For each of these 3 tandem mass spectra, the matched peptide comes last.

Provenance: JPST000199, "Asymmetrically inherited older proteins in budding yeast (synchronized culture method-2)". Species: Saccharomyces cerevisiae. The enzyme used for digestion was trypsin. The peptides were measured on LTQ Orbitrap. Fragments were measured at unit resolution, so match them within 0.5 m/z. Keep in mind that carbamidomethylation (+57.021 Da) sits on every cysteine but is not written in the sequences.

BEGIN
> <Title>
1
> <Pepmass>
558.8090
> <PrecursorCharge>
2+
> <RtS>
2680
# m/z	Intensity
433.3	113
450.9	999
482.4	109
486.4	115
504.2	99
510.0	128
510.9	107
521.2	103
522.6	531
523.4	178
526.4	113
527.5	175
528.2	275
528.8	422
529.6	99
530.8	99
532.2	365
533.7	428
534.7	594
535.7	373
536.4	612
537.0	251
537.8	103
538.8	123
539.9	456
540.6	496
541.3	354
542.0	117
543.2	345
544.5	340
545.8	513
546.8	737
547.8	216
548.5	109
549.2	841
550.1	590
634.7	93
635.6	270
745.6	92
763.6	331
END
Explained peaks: 536.4 y4; 635.6 y5; 763.6 y6; 450.9 y7^2; 482.4 b4
Sequence: SEHQVELIR[Label:13C(6)]
P(correct): 95%
PTMs: a heavy SILAC label on R9 | Calculated mass: 1115.6031 Da | Error: +0.4 ppm | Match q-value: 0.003 | Stretches of unproven order: S1-E2, E6-R9

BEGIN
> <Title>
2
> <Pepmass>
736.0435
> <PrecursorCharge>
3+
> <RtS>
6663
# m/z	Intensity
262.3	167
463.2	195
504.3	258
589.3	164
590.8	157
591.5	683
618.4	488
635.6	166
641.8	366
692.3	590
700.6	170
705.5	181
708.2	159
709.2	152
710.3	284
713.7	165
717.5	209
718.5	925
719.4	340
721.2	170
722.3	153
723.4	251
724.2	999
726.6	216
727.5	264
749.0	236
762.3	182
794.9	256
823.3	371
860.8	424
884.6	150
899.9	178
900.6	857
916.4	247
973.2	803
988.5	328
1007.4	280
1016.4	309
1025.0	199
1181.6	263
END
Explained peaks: 884.6 y7; 1181.6 y10; 591.5 y10^2; 641.8 y11^2; 749.0 y13^2; 988.5 y18^2; 710.3 b7; 823.3 b8; 1007.4 b10-H2O; 504.3 b10-H2O^2; 726.6 b14-H2O^2; 692.3 y12^2 or b7-H2O
Sequence: VMYGSTAITTPAEFLNEISR[Label:13C(6)]
P(correct): 90%
PTMs: a heavy SILAC label on R20 | Calculated mass: 2205.1083 Da | Error: +0.2 ppm | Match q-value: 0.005 | Stretches of unproven order: V1-M2, Y3-A7, P11-E13, F14-R20

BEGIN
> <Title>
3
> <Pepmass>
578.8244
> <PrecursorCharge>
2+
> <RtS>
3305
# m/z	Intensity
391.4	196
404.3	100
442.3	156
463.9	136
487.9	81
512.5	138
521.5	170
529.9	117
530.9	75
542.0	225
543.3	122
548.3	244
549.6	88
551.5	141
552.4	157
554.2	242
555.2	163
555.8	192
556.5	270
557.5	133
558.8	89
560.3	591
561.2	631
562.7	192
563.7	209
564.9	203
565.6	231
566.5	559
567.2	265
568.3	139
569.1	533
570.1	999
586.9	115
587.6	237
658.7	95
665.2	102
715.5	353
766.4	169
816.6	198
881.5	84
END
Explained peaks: 391.4 y3; 587.6 y5; 658.7 y6; 715.5 y7; 816.6 y8; 521.5 y10^2; 442.3 b4; 766.4 b8; 552.4 b6-H2O; 570.1 prec-H2O^2
Sequence: DPQTGAPVPLR[Label:13C(6)]
P(correct): 99%
PTMs: a heavy SILAC label on R11 | Calculated mass: 1155.6344 Da | Error: -0.1 ppm | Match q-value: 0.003 | Stretches of unproven order: P2-Q3, P7-V8, P9-R11